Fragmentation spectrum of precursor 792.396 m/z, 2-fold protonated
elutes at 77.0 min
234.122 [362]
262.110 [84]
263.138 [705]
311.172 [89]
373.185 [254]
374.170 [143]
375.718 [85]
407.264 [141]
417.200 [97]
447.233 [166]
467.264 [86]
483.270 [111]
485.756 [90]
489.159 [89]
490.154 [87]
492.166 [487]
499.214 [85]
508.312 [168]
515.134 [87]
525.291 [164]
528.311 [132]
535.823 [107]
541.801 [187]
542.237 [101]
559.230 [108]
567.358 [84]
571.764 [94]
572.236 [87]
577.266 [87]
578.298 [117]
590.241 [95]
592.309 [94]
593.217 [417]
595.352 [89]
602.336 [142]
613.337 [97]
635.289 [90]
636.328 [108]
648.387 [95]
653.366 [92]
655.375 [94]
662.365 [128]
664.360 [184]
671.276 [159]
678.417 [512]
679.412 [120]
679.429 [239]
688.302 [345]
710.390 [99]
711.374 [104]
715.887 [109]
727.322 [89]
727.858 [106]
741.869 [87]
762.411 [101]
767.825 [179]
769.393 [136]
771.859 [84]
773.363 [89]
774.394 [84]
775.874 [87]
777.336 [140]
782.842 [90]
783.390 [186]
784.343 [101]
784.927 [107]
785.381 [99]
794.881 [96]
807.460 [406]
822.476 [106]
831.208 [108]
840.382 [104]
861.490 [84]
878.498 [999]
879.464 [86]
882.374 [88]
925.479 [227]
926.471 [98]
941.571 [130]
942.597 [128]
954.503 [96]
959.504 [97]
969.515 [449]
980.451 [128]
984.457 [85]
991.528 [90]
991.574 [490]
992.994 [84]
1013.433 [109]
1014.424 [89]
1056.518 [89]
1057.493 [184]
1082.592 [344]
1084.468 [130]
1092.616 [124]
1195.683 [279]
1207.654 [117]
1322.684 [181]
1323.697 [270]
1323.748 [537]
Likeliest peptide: NFDDTIAEGITFIK (very high, 99%)
Explained intensity: 32%
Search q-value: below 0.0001
Organism: Homo sapiens
Peptide ends: one end was not made by the enzyme
Order not shown by the fragments: N1-F2, G9-I10, F12-K14
What each peak is:
  234.122 a2
  407.264 y3
  492.166 b4
  508.312 y4
  593.217 b5
  678.417 y6
  688.302 b6-H2O
  777.336 b7
  783.390 parent-H2O^2
  807.460 y7
  878.498 y8
  991.574 y9
  1092.616 y10
  1207.654 y11
  1322.684 y12
  1323.697 y12+i

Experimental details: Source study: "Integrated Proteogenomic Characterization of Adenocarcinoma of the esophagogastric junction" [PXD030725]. Biological source: Homo sapiens. Sample details: material: esophagogastric junction tissue. Proteolysis was carried out with trypsin. The data come from autoflex.